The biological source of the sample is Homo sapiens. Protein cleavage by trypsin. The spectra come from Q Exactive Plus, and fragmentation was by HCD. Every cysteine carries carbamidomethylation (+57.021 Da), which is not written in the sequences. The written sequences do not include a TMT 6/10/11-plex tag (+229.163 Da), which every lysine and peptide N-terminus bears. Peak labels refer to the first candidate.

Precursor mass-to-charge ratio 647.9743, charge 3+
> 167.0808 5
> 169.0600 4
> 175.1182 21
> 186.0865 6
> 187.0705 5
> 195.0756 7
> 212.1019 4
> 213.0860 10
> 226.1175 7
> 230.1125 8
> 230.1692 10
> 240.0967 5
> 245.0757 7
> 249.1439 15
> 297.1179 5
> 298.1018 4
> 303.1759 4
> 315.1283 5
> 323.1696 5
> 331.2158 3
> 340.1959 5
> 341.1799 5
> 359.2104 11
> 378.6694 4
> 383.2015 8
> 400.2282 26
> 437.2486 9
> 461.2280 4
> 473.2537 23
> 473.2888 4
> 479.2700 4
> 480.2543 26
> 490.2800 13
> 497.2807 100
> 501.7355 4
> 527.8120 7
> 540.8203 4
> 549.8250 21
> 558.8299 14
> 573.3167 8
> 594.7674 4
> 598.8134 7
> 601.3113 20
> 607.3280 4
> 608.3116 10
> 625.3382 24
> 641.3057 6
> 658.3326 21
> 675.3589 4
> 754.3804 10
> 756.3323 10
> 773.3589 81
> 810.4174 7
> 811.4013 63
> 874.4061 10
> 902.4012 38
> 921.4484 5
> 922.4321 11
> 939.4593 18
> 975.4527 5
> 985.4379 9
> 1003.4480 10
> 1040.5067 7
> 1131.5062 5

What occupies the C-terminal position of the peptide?
Residue: arginine (R).

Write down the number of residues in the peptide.
It contains 15 residues.

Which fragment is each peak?
  175.1182 y1
  303.1759 y2
  400.2282 y3
  497.2807 y4
  249.1439 y4²⁺
  625.3382 y5
  754.3804 y6
  811.4013 y7
  939.4593 y8
  1040.5067 y9
  359.2104 b1
  473.2537 b2
  601.3113 b3
  658.3326 b4
  773.3589 b5
  902.4012 b6
  1003.4480 b7
  1131.5062 b8
  383.2015 y3-NH3
  479.2700 y4-H2O
  480.2543 y4-NH3
  608.3116 y5-NH3
  922.4321 y8-NH3
  641.3057 b4-NH3
  756.3323 b5-NH3
  985.4379 b7-H2O
  331.2158 a1
  573.3167 a3
  874.4061 a6
  975.4527 a7
  186.0865 QG internal
  187.0705 GQ(deam) internal
  212.1019 TQ-H2O internal
  226.1175 QP internal
  230.1125 TQ internal
  245.0757 DE internal
  315.1283 QGQ(deam) internal
  323.1696 QPP internal
  230.1692 tag ion

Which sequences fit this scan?
1. ENQGDETQGQ(deam)QPPQR (99%)

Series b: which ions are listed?
b1, b2, b3, b4, b5, b6, b7 and b8.

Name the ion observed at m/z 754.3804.
m/z 754.3804, ion y6, the last 6 residues (QQPPQR), charge 1+.